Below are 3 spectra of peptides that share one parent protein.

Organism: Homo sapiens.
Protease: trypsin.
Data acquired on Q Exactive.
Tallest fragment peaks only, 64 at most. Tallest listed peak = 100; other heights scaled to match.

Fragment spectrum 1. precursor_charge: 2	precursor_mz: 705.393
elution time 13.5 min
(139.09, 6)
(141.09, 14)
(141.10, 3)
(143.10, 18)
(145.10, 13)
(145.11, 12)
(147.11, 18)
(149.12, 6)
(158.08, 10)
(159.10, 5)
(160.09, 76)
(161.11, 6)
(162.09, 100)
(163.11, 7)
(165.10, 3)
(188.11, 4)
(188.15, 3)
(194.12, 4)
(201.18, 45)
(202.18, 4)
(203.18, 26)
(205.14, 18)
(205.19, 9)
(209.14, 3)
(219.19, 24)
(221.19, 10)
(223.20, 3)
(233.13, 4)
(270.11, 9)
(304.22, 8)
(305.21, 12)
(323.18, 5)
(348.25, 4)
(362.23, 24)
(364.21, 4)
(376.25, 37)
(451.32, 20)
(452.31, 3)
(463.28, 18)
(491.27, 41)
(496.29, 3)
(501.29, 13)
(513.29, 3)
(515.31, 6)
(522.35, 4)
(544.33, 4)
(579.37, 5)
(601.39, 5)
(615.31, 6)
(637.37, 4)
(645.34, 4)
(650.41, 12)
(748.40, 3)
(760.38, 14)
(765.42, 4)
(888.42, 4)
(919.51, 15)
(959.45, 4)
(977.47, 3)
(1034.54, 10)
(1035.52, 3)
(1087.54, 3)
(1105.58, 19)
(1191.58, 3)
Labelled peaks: 451.32 y1 +K[+304.2054], 522.35 y2 +A, 579.37 y3 +G, 650.41 y4 +A, 765.42 y5 +D, 919.51 y7 +PG, 362.23 b1 +[+304.2054]-G, 491.27 b2 +E, 645.34 b4 +PG, 760.38 b5 +D, 888.42 b7 +AG, 959.45 b8 +A, 748.40 y5-NH3, 463.28 a2, 270.11 internal PGD, 305.21 cleaved tag
Suggested sequence: [+304.2054]-GEPGDAGAK[+304.2054]
Probability correct: 0.99

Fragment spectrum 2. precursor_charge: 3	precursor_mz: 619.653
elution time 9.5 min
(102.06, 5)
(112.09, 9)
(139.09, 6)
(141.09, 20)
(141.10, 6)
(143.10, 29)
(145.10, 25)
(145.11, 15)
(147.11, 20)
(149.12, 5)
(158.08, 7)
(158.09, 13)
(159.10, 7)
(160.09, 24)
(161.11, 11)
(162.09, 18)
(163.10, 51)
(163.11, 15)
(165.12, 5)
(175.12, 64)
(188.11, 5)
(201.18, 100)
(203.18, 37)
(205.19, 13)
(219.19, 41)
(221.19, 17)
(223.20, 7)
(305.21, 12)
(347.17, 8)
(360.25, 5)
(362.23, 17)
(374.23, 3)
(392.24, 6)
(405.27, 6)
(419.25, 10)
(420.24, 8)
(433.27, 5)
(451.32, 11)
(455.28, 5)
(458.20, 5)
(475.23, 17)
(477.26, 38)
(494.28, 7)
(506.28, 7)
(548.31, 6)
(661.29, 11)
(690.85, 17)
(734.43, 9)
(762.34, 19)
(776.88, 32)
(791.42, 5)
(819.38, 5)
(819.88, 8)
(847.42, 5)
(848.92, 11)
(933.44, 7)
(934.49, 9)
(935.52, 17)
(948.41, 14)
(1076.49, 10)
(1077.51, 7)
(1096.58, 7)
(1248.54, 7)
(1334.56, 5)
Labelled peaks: 175.12 y1 +R, 347.17 y3 +GD, 475.23 y4 +Q, 661.29 y6 +GE, 762.34 y7 +T, 948.41 y9 +GE, 690.85 y10^2+ +K[+304.2054], 362.23 b1 +[+304.2054]-G, 477.26 b2 +D, 455.28 b3^2+ +K[+304.2054], 548.31 b5^2+ +GE, 158.09 y1-NH3, 458.20 y4-NH3, 102.06 Imm-E, 112.09 Imm-R-NH3, 305.21 cleaved tag
Suggested sequence: [+304.2054]-GDK[+304.2054]GETGEQGDR
Probability correct: 0.99

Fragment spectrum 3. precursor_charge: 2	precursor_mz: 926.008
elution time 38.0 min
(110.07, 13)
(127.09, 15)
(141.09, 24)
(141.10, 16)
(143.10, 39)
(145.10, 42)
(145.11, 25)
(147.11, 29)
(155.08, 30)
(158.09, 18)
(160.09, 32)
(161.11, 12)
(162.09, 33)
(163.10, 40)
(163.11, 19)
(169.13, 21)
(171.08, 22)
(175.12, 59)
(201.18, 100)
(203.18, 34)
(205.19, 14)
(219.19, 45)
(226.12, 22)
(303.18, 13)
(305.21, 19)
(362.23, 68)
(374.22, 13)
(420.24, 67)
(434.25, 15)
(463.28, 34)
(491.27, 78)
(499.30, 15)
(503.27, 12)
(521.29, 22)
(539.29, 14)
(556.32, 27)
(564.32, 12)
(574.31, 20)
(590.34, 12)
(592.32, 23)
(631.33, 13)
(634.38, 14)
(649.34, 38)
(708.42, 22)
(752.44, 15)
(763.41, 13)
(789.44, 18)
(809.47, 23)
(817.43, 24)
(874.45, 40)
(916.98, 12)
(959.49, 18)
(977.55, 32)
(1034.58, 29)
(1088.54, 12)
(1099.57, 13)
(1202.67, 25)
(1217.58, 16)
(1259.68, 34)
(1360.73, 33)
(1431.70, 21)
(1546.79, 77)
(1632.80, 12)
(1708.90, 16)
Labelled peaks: 175.12 y1 +R, 303.18 y3 +GA, 499.30 y5 +PV, 556.32 y6 +G, 752.44 y8 +PV, 809.47 y9 +G, 977.55 y11 +PA, 1034.58 y12 +G, 1202.67 y14 +PA, 1259.68 y15 +G, 1360.73 y16 +T, 362.23 b1 +[+304.2054]-G, 491.27 b2 +E, 592.32 b3 +T, 649.34 b4 +G, 817.43 b6 +PA, 874.45 b7 +G, 1099.57 b10 +PAG, 158.09 y1-NH3, 539.29 y6-NH3, 574.31 b3-H2O, 631.33 b4-H2O, 463.28 a2, 564.32 a3, 789.44 a6, 916.98 precursor-H2O^2+, 127.09 internal GP-CO, 155.08 internal GP, 226.12 internal GPA
Suggested sequence: [+304.2054]-GETGPAGPAGPVGPVGAR
Probability correct: 0.99

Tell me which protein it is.
Collagen alpha-1(I) chain (COL1A1, P02452).

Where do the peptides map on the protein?
GEPGDAGAK (827-835), GETGPAGPAGPVGPVGAR (1067-1084), GDKGETGEQGDR (1094-1105).

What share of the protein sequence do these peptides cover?
3% of the sequence (39 out of 1464 residues).